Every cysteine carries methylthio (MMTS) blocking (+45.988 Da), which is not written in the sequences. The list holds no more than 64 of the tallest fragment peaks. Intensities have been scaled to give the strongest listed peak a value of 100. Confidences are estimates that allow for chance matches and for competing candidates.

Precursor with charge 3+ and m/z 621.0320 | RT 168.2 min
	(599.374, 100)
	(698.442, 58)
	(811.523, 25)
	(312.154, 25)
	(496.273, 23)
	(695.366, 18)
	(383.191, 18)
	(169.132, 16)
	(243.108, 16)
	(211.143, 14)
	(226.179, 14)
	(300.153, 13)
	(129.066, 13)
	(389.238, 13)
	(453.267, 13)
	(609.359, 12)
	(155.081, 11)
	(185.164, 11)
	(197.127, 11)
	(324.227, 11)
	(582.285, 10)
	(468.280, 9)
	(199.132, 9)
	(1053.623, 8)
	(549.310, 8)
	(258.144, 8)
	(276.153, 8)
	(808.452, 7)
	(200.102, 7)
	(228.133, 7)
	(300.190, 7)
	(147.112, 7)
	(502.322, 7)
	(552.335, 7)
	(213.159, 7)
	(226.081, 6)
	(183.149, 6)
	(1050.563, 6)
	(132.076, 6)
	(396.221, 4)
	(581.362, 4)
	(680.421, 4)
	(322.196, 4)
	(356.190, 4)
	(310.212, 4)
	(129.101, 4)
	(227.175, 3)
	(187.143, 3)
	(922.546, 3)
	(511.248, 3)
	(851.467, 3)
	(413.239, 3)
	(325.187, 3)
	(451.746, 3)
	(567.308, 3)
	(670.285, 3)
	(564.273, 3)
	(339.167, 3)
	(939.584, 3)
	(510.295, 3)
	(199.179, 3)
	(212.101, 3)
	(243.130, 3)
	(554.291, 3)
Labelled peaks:
y1 147.112
y2 276.153
y3 389.238
y4 502.322
y5 599.374
y5(2+) 300.190
y6 698.442
y7 811.523
y8 939.584
y9 1053.623
b2 129.066
b3 200.102
b5 396.221
b6 511.248
b7 582.285
b8 695.366
b9 808.452
b11 1050.563
y1-H2O 129.101
y2-H2O 258.144
y5-H2O 581.362
b7-H2O 564.273
a7 554.291
PV-CO internal 169.132
PL-CO internal 183.149
IV-CO internal 185.164
PV internal 197.127
LI-CO internal 199.179
PL internal 211.143
IV internal 213.159
LI internal 227.175
IN internal 228.133
NQ internal 243.108
DAL internal 300.153
IVP internal 310.212
PVD internal 312.154
PLL internal 324.227
GAPV internal 325.187
INQ internal 356.190
APVD internal 383.191
DALI internal 413.239
PLLE internal 453.267
PVDAL internal 496.273
PVDALI internal 609.359
Rank 1: AGAPVDALINQIVPLLEK
Confidence: secure, 99%
Precursor mass error: +1.1 ppm
Explained intensity: 84%
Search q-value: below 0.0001
Organism: Saccharomyces cerevisiae
Neutral mass: 1860.074 Da
Residues whose order the peaks leave open: A1-G2, P4-V5

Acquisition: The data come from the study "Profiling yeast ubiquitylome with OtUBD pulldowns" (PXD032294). The material is from Saccharomyces cerevisiae. The study tests an affinity resin built from a high-affinity ubiquitin-binding domain (OtUBD) for enriching ubiquitylated proteins from budding yeast lysates. One experiment compares OtUBD resin with a control resin under native and denaturing lysis. A second compares OtUBD-enriched ubiquitylomes of wild-type yeast with E3 ligase deletion strains (bre1Δ, pib1Δ) by label-free quantitation. Sample conditions: material: whole cell lysate, affinity pulldown eluate; medium: YPD; time: mid-exponential phase. Digestion: trypsin. Data were collected on Q Exactive.